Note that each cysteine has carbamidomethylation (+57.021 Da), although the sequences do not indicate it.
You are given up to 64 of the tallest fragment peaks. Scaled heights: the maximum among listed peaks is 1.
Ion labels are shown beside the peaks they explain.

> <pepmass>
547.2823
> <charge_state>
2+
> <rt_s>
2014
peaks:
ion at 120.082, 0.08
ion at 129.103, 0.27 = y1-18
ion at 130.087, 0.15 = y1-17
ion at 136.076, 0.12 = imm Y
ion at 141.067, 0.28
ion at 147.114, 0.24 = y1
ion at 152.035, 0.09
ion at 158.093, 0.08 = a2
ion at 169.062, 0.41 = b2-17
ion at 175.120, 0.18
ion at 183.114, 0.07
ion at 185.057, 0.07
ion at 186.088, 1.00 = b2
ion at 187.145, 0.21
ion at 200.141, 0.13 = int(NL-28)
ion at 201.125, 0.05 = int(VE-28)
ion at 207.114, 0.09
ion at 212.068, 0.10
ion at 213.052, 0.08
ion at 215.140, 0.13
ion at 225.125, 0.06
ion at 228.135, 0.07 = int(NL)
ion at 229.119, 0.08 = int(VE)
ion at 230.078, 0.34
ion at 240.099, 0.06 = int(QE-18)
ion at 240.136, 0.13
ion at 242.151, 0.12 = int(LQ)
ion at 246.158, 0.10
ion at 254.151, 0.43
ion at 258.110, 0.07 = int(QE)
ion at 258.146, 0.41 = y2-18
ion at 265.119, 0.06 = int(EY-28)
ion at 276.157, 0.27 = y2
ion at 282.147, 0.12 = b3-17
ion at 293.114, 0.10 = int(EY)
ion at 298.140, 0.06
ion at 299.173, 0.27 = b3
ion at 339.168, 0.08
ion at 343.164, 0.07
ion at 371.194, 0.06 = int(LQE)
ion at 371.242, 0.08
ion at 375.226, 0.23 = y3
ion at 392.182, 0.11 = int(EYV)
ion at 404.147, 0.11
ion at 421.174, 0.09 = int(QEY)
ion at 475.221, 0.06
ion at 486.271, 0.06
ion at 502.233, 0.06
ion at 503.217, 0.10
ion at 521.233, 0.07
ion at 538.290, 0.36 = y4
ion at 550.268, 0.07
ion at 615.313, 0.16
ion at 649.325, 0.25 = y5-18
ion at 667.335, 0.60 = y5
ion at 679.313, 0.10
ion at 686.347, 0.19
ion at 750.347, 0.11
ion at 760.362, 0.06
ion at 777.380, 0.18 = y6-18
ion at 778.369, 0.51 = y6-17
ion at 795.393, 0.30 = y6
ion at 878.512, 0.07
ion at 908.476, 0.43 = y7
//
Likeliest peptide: ANLQEYVEK
Estimated confidence: firm
Alternatives: -
Mods: none; Mass error: +4.5 ppm; Intensity explained: 65%; Backbone bonds with an ion: 7 of 8; Organism: Homo sapiens; Precursor neutral mass: 1092.550 Da; Order not shown by the fragments: A1-N2

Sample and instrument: Taxon: Homo sapiens. Fragment ions were generated by HCD.